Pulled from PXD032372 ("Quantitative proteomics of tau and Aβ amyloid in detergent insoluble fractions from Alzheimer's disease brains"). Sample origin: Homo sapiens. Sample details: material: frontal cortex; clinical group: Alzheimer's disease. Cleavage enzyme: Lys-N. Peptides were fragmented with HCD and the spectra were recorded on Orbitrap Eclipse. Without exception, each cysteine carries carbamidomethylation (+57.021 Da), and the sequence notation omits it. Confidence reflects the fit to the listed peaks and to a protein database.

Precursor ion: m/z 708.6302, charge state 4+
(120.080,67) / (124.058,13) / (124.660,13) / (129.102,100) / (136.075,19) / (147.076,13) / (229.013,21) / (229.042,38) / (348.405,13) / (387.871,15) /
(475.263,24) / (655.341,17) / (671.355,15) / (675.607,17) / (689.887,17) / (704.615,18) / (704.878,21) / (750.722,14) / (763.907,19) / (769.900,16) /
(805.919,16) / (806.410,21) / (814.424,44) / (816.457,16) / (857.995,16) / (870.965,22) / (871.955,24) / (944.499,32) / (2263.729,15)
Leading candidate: KLENVLNRASNTADTLFQEVLGRKD
Probability: 90%
Calculated monoisotopic mass: 2830.4937 Da; Precursor error: -0.7 ppm; Bonds covered: 5 of 24; Protein: Exocyst complex component 2 (EXOC2, Q96KP1); Position in protein: 241-265; Observed mass: 2830.492 Da; Residues whose order the peaks leave open: K1-D14, F17-Q18, E19-L21, G22-D25
Peaks accounted for: [(120.080, "F immonium"), (475.263, "y4"), (763.907, "b14^2"), (814.424, "b15^2"), (816.457, "y7"), (870.965, "b16^2"), (944.499, "precursor^3")]